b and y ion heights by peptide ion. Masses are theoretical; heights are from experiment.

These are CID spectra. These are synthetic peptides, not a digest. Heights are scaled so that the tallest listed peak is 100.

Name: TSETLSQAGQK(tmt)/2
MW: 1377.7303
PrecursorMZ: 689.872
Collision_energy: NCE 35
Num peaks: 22
318.130 4 b3
376.276 52 y1
419.177 6 b4
424.245 3 y6²⁺
480.787 3 y7²⁺
504.334 23 y2
531.311 21 y8²⁺
532.261 19 b5
561.356 100 y3
595.833 16 y9²⁺
619.293 8 b6
632.393 70 y4
639.349 7 y10²⁺
747.352 14 b7
760.451 26 y5
818.389 26 b8
847.484 73 y6
875.411 6 b9
960.568 11 y7
1003.469 15 b10
1061.615 4 y8
1190.658 1 y9

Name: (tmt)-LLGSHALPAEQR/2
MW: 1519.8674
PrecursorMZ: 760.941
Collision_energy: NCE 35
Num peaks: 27
303.178 30 y2
343.254 32 b1
404.748 7 b6²⁺
432.220 2 y3
456.338 22 b2
461.290 5 b7²⁺
503.257 3 y4
504.765 12 y9²⁺
509.816 4 b8²⁺
513.360 11 b3
545.335 4 b9²⁺
589.817 7 y11²⁺
600.392 83 b4
609.856 4 b10²⁺
673.885 4 b11²⁺
713.394 21 y6
737.451 25 b5
784.431 24 y7
808.488 48 b6
921.572 100 b7
1008.522 14 y9
1018.625 1 b8
1065.544 50 y10
1089.662 3 b9
1178.628 35 y11
1218.704 31 b10
1346.763 6 b11

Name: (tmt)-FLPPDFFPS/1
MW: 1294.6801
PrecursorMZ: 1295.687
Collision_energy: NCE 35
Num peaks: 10
377.239 7 b1
490.323 33 b2
587.375 4 b3
709.319 1 y6
799.455 88 b5
806.372 100 y7
919.456 17 y8
946.524 34 b6
1093.592 100 b7
1190.645 5 b8

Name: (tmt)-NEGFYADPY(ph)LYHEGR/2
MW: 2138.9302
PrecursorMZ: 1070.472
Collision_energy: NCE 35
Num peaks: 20
344.213 1 b1
473.256 4 b2
498.242 2 y4
530.277 2 b3
661.305 2 y5
677.346 5 b4
774.389 2 y6
840.409 6 b5
911.446 6 b6
954.906 1 b13²⁺
983.417 1 b14²⁺
1017.419 11 y7
1026.473 100 b7
1114.472 88 y8
1229.499 5 y9
1300.536 3 y10
1463.599 3 y11
1642.703 1 b11
1667.689 3 y13
1908.804 1 b13

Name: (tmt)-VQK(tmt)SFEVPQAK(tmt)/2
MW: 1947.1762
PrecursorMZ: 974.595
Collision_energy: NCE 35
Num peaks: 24
376.276 8 y1
447.313 11 y2
457.297 2 b2
575.371 3 y3
589.353 6 b6²⁺
638.887 6 b7²⁺
672.424 100 y4
746.450 2 y9²⁺
751.443 5 b9²⁺
771.493 18 y5
786.961 6 b10²⁺
810.480 18 y10²⁺
814.555 11 b3
900.535 7 y6
901.587 7 b4
1047.604 5 y7
1048.656 11 b5
1134.636 10 y8
1177.698 47 b6
1276.767 83 b7
1491.894 5 y9
1501.878 5 b9
1572.915 6 b10
1619.952 6 y10